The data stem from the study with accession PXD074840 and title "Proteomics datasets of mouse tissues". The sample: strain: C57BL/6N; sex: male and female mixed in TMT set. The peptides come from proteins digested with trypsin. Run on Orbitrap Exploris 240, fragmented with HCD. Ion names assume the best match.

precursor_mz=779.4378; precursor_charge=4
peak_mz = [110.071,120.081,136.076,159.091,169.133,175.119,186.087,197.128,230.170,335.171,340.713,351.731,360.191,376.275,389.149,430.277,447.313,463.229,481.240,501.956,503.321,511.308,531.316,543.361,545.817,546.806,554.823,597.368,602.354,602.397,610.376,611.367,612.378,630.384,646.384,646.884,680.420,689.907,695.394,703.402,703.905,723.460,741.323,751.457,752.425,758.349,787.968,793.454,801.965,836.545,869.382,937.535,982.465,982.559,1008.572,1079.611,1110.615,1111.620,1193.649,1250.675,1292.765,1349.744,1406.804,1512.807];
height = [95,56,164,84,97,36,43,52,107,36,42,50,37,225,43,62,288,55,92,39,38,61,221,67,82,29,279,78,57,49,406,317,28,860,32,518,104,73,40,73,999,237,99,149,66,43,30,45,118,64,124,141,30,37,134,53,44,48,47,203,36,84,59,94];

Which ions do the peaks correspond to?
y1 +R 175.119, y4 +LAA 430.277, y5 +I 543.361, y6 +H 680.420, y6 2+ 340.713, y7 +A 751.457, y8 +W 937.535, y9 +A 1008.572, y10 +A 1079.611, y11 +N 1193.649, y12 +G 1250.675, y13 +V 1349.744, y14 +Y 1512.807, b2 2+ +(+229.16)-K(+229.16)D 351.731, b5 2+ +ATF 511.308, b6 2+ +S 554.823, b7 2+ +I 611.367, b8 +A 1292.765, b8 2+ 646.884, b9 +N 1406.804, b9 2+ 703.905, b10 2+ +P 752.425, b11 2+ +V 801.965, b6-H2O 2+ 545.817, b9-NH3 2+ 695.394, b11-NH3 2+ 793.454, internal-PV-CO 169.133, internal-AN 186.087, internal-PV 197.128, internal-PVY 360.191, Imm-H 110.071, Imm-F 120.081, Imm-Y 136.076, Imm-W 159.091, tag ion 230.170

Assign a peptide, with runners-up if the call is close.
(+229.16)-K(+229.16)DATFSIANPVYVGNAAWAHILAAR, 99%